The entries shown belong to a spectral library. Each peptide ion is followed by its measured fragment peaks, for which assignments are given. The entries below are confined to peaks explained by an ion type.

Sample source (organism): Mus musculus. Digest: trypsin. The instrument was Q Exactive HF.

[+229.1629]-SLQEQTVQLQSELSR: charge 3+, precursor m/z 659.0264
158.093 / 69 [y1-NH3]
175.119 / 290 [y1]
230.170 / 999 [tag ion]
317.202 / 66 [b1]
375.235 / 44 [y3]
402.291 / 58 [a2]
430.286 / 162 [b2]
558.345 / 250 [b3]
591.309 / 92 [y5]
687.388 / 200 [b4]
719.369 / 85 [y6]
815.449 / 82 [b5]
832.451 / 90 [y7]
898.485 / 79 [b6-H2O]
916.495 / 49 [b6]
943.484 / 49 [y8-NH3]
960.510 / 61 [y8]
Est. probability: 99%

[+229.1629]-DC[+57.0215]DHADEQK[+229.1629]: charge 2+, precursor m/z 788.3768
209.104 / 39 [internal HA]
230.170 / 999 [tag ion]
345.197 / 68 [b1]
376.276 / 210 [y1]
477.233 / 58 [a2]
504.334 / 80 [y2]
505.228 / 140 [b2]
620.255 / 846 [b3]
633.378 / 288 [y3]
729.319 / 187 [a4]
748.405 / 53 [y4]
757.315 / 225 [b4]
819.441 / 192 [y5]
828.349 / 42 [b5]
943.380 / 222 [b6]
956.502 / 78 [y6]
1072.420 / 48 [b7]
Est. probability: 99%

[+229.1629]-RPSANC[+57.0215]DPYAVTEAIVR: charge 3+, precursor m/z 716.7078
136.076 / 99 [immonium Y]
175.119 / 290 [y1]
230.170 / 877 [tag ion]
257.161 / 75 [y2-NH3]
302.135 / 104 [internal TEA]
332.160 / 115 [internal PYA]
386.272 / 67 [b1]
458.309 / 197 [y4]
506.746 / 57 [b7-H2O^2]
515.751 / 999 [b7^2]
553.332 / 72 [b3-NH3]
564.277 / 106 [b8^2]
587.350 / 64 [y5]
624.367 / 99 [b4-NH3]
645.809 / 112 [b9^2]
681.327 / 61 [b10^2]
688.399 / 180 [y6]
738.410 / 94 [b5-NH3]
787.468 / 166 [y7]
858.505 / 241 [y8]
1013.466 / 69 [b7-NH3]
1021.569 / 109 [y9]
1030.494 / 201 [b7]
1118.621 / 318 [y10]
Est. probability: 99%